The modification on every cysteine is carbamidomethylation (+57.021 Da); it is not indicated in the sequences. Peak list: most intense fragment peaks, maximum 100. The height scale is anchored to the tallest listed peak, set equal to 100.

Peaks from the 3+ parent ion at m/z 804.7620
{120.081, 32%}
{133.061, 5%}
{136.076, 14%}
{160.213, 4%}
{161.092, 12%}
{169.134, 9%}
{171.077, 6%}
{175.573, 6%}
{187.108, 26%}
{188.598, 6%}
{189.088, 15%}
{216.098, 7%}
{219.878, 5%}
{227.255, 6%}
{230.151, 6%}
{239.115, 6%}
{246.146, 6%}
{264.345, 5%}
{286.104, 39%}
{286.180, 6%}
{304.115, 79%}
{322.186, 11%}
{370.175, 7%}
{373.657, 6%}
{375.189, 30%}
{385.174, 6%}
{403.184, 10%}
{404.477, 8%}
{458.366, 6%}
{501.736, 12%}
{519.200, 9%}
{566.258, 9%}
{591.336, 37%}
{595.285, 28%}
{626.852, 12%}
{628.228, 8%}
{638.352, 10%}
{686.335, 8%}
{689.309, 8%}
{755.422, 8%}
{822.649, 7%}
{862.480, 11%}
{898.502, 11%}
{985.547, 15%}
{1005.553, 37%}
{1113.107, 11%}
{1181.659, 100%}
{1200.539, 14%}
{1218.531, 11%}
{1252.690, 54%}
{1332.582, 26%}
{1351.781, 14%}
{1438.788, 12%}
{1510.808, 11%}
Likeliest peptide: TSDVSQATLASVAPVFTVTKFDK
ID confidence: 0.99
Not ruled out: none in contention
Error: +2.4 ppm
Protein: Magnesium transporter MRS2 homolog, mitochondrial (MRS2, Q9HD23)
Position in protein: 71-93
Taxon: Homo sapiens
Precursor neutral mass: 2411.264 Da
Stretches of unproven order: T1-S2, S5-A7, T8-L9, S11-V12, P14-V15, F16-V18, T19-K23
Peak annotations:
| m/z | ion |
|---|---|
| 638.352 | y5 |
| 985.547 | y8 |
| 1181.659 | y10 |
| 591.336 | y10^2 |
| 1252.690 | y11 |
| 626.852 | y11^2 |
| 1438.788 | y13 |
| 755.422 | y14^2 |
| 862.480 | y16^2 |
| 1005.553 | y19^2 |
| 189.088 | b2 |
| 304.115 | b3 |
| 403.184 | b4 |
| 689.309 | b7 |
| 171.077 | b2-18 |
| 286.104 | b3-18 |
| 385.174 | b4-18 |
| 161.092 | a2 |
| 375.189 | a4 |
| 187.108 | int. VS |
| 216.098 | int. SQ |
| 230.151 | int. TK |
| 120.081 | Imm-F |

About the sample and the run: Sample organism: Homo sapiens. Protease for the digest: trypsin. MS/MS fragmentation: HCD.